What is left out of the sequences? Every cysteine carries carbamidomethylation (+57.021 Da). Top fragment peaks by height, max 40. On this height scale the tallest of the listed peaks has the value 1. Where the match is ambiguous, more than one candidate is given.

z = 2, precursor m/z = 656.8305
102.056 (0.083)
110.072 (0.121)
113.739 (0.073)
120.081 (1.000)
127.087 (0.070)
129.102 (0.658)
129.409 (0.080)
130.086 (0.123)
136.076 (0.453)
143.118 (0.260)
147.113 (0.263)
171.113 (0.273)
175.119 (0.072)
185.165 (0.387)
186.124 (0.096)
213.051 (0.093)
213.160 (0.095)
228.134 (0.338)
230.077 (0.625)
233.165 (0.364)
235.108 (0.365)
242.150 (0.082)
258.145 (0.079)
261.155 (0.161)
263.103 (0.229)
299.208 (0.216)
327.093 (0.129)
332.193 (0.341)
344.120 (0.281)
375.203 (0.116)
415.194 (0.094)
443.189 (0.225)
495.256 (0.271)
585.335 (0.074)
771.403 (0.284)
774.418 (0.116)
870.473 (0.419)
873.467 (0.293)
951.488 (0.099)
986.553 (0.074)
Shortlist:
1) DNNVVLYYAGGK - 0.99
Mods: none; Molecular formula: C59H89N15O19; Calculated monoisotopic mass: 1311.6459 Da; Error: +0.4 ppm; Matched intensity: 48%; Precursor neutral mass: 1311.646 Da; Peptide ends: one end was not made by the enzyme; Order not shown by the fragments: D1-N2, L6-Y7
Annotated peaks:
129.102 → y1-18
130.086 → y1-17
136.076 → Y immonium
147.113 → y1
186.124 → y2-18
213.051 → b2-17
230.077 → b2
261.155 → y3
327.093 → b3-17
332.193 → y4
344.120 → b3
415.194 → a4
443.189 → b4
495.256 → y5
771.403 → y7
870.473 → y8

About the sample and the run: The proteins were cleaved with trypsin. Instrument of acquisition: Q Exactive.